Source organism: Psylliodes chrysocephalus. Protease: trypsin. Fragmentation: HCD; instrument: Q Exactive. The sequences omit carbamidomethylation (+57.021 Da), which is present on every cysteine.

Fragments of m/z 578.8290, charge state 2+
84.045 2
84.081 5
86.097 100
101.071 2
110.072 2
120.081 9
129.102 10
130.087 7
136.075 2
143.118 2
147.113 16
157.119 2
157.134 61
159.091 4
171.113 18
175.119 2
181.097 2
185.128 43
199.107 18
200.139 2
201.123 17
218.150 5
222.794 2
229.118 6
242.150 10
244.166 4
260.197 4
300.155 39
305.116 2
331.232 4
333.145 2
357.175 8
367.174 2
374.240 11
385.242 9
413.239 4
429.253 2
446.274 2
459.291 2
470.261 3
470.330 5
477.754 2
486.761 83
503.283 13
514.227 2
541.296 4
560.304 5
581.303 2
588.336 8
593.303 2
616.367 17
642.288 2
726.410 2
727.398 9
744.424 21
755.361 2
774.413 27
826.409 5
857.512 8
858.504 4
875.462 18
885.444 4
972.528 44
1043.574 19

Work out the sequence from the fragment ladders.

The precursor's neutral mass is 1155.643 Da, given m/z 578.8290 and charge 2+.

The y ladder begins at 19.018 (water plus a proton) and is read from the C-terminus:
y1 147.113: +128.095 = K
y2 260.197: +113.084 = L/I
y3 374.240: +114.043 = N
y4 503.283: +129.043 = E
y5 616.367: +113.084 = L/I
y6 744.424: +128.057 = Q
y7 857.512: +113.088 = L/I
y8 972.528: +115.016 = D
y9 1043.574: +71.046 = A
Last y -> MH+ (whole peptide): 113.08 = L/I

b-ion ladder, read starting at the N-terminus, from a single proton (1.007):
b2 185.128: +184.121 = a gap (could be A + L/I, in either order)
b3 300.155: +115.027 = D
b4 413.239: +113.084 = L/I
b5 541.296: +128.057 = Q

Spectrum assigned to IADIQIENLK (calc. 1155.650 Da). The ladders do not distinguish L from I.

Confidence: 90%
Peak annotations:
- 84.05: imm(E-H2O)
- 84.08: imm(K-NH3)
- 86.10: imm(L/I)
- 101.07: imm(Q)
- 129.10: y1-H2O
- 130.09: y1-NH3
- 147.11: y1
- 157.13: a2
- 185.13: b2
- 201.12: int. DI-CO
- 229.12: int. DI
- 242.15: int. IQ
- 260.20: y2
- 300.16: b3
- 357.18: int. DIQ
- 374.24: y3
- 385.24: a4
- 413.24: b4
- 429.25: y7²⁺
- 470.26: int. DIQI
- 503.28: y4
- 541.30: b5
- 616.37: y5
- 726.41: y6-H2O
- 727.40: y6-NH3
- 744.42: y6
- 857.51: y7
- 972.53: y8
- 1043.57: y9